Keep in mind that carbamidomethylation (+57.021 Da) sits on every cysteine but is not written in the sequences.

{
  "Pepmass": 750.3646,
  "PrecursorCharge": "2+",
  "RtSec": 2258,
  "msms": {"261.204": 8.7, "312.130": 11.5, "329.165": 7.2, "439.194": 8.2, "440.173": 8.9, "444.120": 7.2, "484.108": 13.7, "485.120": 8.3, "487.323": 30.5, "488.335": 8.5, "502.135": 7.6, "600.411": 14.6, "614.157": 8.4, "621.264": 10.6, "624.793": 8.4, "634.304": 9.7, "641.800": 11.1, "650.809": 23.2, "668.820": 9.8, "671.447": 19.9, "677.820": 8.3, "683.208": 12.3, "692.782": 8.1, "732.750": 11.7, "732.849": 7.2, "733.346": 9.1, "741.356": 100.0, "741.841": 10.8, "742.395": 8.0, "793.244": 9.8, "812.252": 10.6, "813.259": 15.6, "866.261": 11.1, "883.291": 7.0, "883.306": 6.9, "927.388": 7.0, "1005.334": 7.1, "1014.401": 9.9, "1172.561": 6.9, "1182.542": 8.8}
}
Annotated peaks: 439.194 [b4-H2O]; 440.173 [b4-NH3]; 444.120 [internal Y[+79.9663]EA]; 487.323 [y4]; 600.411 [y5]; 641.800 [y10-H2O++]; 650.809 [y10++]; 671.447 [y6]; 677.820 [y11-NH3++]; 683.208 [b5-NH3]; 741.356 [precursor-H2O++]; 741.841 [precursor-NH3++]; 812.252 [b6-NH3]; 883.291 [b7-NH3]; 1172.561 [y9]
Suggested sequence: QAQEY[+79.9663]EALLNIK (high)
Molecular formula: C63H103N16O24P
Error: +5.2 ppm
Intensity explained: 55%
Backbone bonds with an ion: 5 of 11
Protein match: Keratin, type I cytoskeletal 18 (KRT18, P05783)
Order not fixed by the main ion series: Q1-A2, E4-E6, L9-K12

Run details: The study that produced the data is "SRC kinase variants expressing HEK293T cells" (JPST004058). The sample comes from Homo sapiens. Cleavage enzyme: trypsin.